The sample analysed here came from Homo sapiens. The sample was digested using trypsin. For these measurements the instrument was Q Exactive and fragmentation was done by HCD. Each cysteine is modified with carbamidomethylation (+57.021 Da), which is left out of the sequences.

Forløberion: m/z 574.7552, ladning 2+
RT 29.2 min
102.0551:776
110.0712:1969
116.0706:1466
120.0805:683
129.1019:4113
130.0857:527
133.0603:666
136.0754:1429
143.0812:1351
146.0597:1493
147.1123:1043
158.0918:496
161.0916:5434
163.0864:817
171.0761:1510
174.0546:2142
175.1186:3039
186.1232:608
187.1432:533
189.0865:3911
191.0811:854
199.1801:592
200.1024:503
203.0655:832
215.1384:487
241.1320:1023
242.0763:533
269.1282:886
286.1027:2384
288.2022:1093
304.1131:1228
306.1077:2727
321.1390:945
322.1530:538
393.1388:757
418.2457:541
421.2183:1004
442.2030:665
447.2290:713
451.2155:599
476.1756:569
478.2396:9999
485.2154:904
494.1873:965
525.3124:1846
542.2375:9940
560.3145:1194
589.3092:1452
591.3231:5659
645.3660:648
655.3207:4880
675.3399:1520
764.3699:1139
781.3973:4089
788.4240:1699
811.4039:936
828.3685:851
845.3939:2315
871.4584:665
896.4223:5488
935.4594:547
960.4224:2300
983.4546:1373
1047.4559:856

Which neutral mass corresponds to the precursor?
The m/z less the proton mass (1.00728), all multiplied by 2, is 1147.496 Da.

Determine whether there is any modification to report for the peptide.
Yes, the peptide is modified: oxidation to kynurenine on W4 and oxidation on M8.

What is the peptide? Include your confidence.
TSDW(kyn)LGYM(ox)R (90%)

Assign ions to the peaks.
136.0754 Y immonium | 158.0918 y(1)-NH3 | 161.0916 a(2) | 171.0761 b(2)-H2O | 175.1186 y(1) | 189.0865 b(2) | 286.1027 b(3)-H2O | 304.1131 b(3) | 322.1530 y(2) | 393.1388 int. SDW(kyn) | 421.2183 y(3)-CH4SO | 476.1756 b(4)-H2O | 478.2396 y(4)-CH4SO | 485.2154 y(3) | 494.1873 b(4) | 542.2375 y(4) | 591.3231 y(5)-CH4SO | 655.3207 y(5) | 781.3973 y(6)-CH4SO | 828.3685 y(6)-NH3 | 845.3939 y(6) | 896.4223 y(7)-CH4SO | 960.4224 y(7) | 983.4546 y(8)-CH4SO | 1047.4559 y(8)

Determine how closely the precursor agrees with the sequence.
Against the calculated m/z of 574.7557, the error is -0.8 ppm.